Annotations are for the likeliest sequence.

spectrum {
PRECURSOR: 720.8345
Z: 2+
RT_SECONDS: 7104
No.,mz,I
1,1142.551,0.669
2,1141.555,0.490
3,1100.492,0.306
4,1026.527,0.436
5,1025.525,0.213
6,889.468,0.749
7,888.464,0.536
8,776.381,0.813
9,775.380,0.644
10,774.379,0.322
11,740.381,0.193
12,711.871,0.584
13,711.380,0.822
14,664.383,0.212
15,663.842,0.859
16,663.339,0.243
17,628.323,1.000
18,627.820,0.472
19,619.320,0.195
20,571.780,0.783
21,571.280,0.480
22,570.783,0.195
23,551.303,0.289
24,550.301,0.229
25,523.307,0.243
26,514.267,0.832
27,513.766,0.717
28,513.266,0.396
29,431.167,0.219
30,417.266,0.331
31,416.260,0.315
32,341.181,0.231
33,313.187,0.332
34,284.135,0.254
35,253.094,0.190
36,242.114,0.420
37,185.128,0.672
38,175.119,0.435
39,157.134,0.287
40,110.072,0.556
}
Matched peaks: 110.072 immonium H; 242.114 b3; 284.135 y2; 313.187 a4; 341.181 b4; 431.167 y3; 740.381 y6; 1100.492 y9
Likeliest peptide: SPGVMDNPLVM[Oxidation]HQ - moderate, 75%; something unlisted - very weak, 25%
Precursor neutral mass: 1439.654 Da

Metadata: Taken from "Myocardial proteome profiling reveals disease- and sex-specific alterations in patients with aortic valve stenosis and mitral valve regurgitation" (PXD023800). Sample source (organism): Homo sapiens. Sample conditions: run type: pooled QC; method: Q Exactive HF-X, label-free data-dependent acquisition, unfractionated. Digestion protease: trypsin. Fragmentation was carried out by HCD.